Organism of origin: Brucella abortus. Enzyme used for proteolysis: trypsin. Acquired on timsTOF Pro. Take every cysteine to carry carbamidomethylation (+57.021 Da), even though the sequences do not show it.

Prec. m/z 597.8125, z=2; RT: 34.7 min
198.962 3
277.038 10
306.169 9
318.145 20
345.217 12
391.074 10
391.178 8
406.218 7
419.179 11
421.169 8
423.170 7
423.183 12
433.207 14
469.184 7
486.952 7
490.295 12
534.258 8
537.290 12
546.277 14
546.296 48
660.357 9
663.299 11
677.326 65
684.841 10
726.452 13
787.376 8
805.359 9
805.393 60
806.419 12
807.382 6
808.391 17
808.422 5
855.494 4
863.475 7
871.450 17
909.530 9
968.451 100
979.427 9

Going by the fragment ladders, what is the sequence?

A neutral mass of 1193.610 Da follows from the precursor at m/z 597.8125 with charge 2+.

y series, reading in from the C-terminus, initial value water plus a proton (19.018):
y(n) 433.207: +414.189 = an unresolved gap
y(n) 546.296: +113.089 = L/I
y(n) 677.326: +131.030 = M
y(n) 805.393: +128.067 = Q
y(n) 968.451: +163.058 = Y
Difference between MH+ and the last y ion: 226.17 = maybe L/I + L/I

That gives <226.17>YQML<414.189>; these steps do not settle the rest. Each L may be isoleucine.

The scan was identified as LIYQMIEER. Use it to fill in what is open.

226.17: LI, 226.168 by calculation
414.189: EER, 414.186 by calculation
The peptide's calculated mass is 1193.611 Da.

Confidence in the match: secure, 99%
Peak annotations: int. YQM 423.170, y3 433.207, y4 546.296, y5 677.326, y6-H2O 787.376, y6 805.393, y7 968.451